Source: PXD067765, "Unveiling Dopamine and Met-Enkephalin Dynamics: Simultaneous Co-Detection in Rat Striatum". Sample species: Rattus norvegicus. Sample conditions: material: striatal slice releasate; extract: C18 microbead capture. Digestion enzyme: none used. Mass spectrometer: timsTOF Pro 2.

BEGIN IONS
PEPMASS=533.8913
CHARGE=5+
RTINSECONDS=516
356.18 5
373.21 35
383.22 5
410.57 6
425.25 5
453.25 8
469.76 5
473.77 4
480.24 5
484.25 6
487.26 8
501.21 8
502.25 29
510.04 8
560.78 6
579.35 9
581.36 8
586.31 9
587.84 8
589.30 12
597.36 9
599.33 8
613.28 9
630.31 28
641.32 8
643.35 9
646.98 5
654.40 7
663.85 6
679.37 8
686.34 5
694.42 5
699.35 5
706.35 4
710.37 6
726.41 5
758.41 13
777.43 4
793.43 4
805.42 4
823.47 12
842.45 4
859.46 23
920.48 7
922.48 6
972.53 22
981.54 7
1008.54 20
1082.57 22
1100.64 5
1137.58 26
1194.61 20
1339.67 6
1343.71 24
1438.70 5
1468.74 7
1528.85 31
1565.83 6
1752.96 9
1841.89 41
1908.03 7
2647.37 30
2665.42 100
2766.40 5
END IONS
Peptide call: PKRKSPENAEGKDGAKLTKQEPTR
Probability correct: 0.99
Other candidates: n/a
Mods: none; Elemental formula: C112H193N37O38; Theoretical neutral mass: 2664.4307 Da; Precursor error: -4.0 ppm; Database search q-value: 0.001; Order taken from the database: P1-S5, N8-A9, D13-G14, P22-R24
Fragment matches:
m/z 373.21: y3
m/z 502.25: y4
m/z 630.31: y5
m/z 758.41: y6
m/z 859.46: y7
m/z 972.53: y8
m/z 1100.64: y9
m/z 586.31: y10^2
m/z 1343.71: y12
m/z 1528.85: y14
m/z 597.36: b5
m/z 694.42: b6
m/z 823.47: b7
m/z 1008.54: b9
m/z 1137.58: b10
m/z 1194.61: b11
m/z 1908.03: b18
m/z 679.37: b19^3
m/z 1082.57: b20^2
m/z 356.18: y3-NH3
m/z 484.25: y4-H2O
m/z 613.28: y5-NH3
m/z 663.85: y12-NH3^2
m/z 579.35: b5-H2O
m/z 920.48: b8-NH3
m/z 560.78: b10-NH3^2
m/z 589.30: b11-NH3^2
m/z 710.37: b13-H2O^2
m/z 2665.42: parent